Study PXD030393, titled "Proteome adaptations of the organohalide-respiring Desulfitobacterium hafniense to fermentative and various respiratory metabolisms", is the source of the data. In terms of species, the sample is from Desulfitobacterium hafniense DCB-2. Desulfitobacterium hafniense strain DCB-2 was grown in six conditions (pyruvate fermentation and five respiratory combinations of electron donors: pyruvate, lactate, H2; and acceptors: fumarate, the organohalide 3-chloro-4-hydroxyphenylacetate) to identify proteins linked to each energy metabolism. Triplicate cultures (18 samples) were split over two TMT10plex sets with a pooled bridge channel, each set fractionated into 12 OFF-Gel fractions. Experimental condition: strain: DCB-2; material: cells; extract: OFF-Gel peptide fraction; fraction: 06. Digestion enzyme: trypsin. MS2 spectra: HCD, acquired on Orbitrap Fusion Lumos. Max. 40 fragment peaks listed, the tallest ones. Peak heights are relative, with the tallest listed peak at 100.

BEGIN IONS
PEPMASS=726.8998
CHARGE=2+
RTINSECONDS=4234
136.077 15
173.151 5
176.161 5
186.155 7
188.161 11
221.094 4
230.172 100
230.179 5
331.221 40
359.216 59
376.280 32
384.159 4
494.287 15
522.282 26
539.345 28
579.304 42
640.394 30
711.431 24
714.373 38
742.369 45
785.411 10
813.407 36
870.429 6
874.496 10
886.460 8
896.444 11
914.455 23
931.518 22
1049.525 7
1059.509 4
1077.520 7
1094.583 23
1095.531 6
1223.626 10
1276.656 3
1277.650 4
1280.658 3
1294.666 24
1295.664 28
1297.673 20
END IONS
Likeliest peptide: (+229.16)-Q(+0.98)YGYATYK(+229.16)
Estimated probability: 0.99
Theoretical neutral mass: 1451.7702 Da
Error: +10.2 ppm
Share of listed intensity explained: 83%
Source protein: Putative cell wall binding repeat 2-containing protein (Dhaf_4483, B8FWI6)
Residues whose order the peaks leave open: none
Assignments: y1 = 376.28, y2 = 539.35, y3 = 640.39, y4 = 711.43, y5 = 874.50, y6 = 931.52, y7 = 1094.58, b1 = 359.22, b2 = 522.28, b3 = 579.30, b4 = 742.37, b5 = 813.41, b6 = 914.46, b7 = 1077.52, b6-H2O = 896.44, b7-H2O = 1059.51, a1 = 331.22, a2 = 494.29, a4 = 714.37, a5 = 785.41, a6 = 886.46, a7 = 1049.53, internal-YG = 221.09, internal-YGY = 384.16, Y immonium = 136.08, intact tag = 230.17